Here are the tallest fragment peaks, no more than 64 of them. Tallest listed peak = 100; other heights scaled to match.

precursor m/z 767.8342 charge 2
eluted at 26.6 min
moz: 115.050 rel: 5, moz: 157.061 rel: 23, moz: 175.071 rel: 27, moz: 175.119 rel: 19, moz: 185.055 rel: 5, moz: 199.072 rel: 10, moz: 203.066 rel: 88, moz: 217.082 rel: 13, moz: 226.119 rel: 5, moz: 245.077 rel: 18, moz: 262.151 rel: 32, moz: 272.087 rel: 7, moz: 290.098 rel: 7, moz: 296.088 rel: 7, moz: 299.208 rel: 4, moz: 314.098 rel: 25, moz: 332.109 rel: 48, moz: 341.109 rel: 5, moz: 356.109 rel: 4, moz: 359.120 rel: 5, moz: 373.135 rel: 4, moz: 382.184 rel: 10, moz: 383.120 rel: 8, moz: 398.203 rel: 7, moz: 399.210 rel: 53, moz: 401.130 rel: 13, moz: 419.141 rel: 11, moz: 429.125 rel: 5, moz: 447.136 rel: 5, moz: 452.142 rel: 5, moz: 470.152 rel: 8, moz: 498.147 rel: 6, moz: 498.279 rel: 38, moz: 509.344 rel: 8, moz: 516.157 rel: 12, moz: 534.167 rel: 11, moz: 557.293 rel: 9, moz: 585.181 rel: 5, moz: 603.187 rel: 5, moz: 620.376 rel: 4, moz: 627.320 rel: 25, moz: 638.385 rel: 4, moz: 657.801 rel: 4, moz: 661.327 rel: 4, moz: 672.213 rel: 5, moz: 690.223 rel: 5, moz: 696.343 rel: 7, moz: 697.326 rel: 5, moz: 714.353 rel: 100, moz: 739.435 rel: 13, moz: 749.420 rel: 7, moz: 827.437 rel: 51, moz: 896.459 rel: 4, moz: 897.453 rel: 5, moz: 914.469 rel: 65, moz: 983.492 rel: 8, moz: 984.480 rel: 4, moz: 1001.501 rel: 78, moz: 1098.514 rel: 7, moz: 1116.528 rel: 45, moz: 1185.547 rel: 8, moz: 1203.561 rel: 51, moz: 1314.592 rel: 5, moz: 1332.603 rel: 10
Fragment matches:
* 714.35 = y6
* 203.07 = b2
* 1001.50 = y9
* 914.47 = y8
* 399.21 = y3
* 827.44 = y7
* 1203.56 = y11
* 332.11 = b3
* 1116.53 = y10
* 498.28 = y4
* 262.15 = y2
* 175.07 = a2
* 314.10 = b3-H2O
* 627.32 = y5
* 245.08 = int DE
* 217.08 = int ES
* 401.13 = b4-H2O
* 516.16 = b5-H2O
* 534.17 = b5
* 419.14 = b4
* 1332.60 = y12
* 199.07 = int ES-H2O
* 382.18 = y3-NH3
* 983.49 = y9-H2O
* 1185.55 = y11-H2O
* 696.34 = y6-H2O
* 1098.51 = y10-H2O
* 272.09 = int SDS-H2O
* 290.10 = int SDS
* 447.14 = int DESD
* 697.33 = y6-NH3
* 603.19 = b6-H2O
* 690.22 = b7-H2O
* 185.06 = b2-H2O
* 1314.59 = y12-H2O
* 896.46 = y8-H2O
* 984.48 = y9-NH3
* 657.80 = y12-H2O++
Candidates:
* SDESDSSLSEVHRS (confidence 99%)
Molecular formula: C59H95N19O29
Precursor error: -0.3 ppm
Share of listed intensity explained: 83%
Cleavages seen: 11 of 13
Protein: Kinesin-like protein KIF21A (KIF21A, Q7Z4S6)
Position in protein: 1304-1317
Organism: Homo sapiens
Precursor neutral mass: 1533.654 Da
Residues whose order the peaks leave open: S1-D2, R13-S14

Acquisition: Sample species: Homo sapiens. Sample details: clinical group: histologically normal; time: adult; material: frontal cortex; extract: basic reversed-phase peptide fractionation; method: basic reversed-phase fractionation, LTQ Orbitrap Elite; fraction: 10. The method of fragmentation was HCD.